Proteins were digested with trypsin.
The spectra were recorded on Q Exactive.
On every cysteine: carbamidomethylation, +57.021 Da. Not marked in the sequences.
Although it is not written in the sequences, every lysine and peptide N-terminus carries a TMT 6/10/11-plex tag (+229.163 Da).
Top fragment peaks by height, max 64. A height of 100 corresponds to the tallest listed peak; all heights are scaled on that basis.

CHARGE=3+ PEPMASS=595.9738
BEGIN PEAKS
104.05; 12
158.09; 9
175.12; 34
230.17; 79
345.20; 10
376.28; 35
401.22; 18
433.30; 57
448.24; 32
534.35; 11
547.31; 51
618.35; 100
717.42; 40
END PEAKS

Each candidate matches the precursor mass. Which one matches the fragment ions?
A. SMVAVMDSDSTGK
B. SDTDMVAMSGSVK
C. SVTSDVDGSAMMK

(A)

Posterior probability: 99%
Fragment annotation: 376.28 [y1], 433.30 [y2], 534.35 [y3], 448.24 [b2], 547.31 [b3], 618.35 [b4], 717.42 [b5], 104.05 [M immonium], 230.17 [intact tag]